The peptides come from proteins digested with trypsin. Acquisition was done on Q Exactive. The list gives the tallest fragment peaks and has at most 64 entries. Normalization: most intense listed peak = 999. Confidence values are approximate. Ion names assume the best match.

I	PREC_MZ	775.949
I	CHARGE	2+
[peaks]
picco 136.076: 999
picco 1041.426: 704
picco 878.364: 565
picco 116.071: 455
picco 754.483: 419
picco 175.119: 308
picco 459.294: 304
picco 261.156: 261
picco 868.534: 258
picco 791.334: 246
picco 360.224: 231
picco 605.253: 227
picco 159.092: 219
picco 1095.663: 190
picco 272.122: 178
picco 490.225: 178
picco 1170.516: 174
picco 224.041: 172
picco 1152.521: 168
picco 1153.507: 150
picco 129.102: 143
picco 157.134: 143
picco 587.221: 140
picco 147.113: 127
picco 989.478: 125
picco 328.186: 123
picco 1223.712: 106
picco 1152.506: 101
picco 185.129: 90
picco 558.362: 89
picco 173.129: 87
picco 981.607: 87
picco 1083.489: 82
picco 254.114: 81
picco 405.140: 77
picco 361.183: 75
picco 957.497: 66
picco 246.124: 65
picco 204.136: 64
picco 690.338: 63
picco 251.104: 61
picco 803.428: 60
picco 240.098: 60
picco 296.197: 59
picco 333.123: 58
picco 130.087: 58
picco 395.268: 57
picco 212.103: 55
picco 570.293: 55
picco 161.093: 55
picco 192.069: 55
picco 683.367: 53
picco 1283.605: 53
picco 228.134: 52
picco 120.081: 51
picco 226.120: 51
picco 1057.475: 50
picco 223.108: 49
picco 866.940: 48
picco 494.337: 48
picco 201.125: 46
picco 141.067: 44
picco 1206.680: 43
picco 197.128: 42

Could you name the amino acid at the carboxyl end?
Lysine, K.

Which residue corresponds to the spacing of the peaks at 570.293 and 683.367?
The two peaks differ by 113.074; this matches leucine or isoleucine (L/I), residue mass 113.084.

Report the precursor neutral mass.
1549.883 Da, obtained as 2 × (m/z − 1.00728).

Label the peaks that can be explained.
y1 147.11, y2 261.16, y3 360.22, y4 459.29, y5 558.36, y7 754.48, y8 868.53, y9 981.61, y10 1095.66, y11 1223.71, b2 185.13, b3 328.19, b5 570.29, b6 683.37, y1-18 129.10, y1-17 130.09, y11-17 1206.68, a2 157.13, internal PVV 296.20, internal PVVV 395.27, internal PVVVV 494.34

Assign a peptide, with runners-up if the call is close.
ALE[Methyl]QNLNPVVVVNK
Match confidence: 90%
Competing matches: none found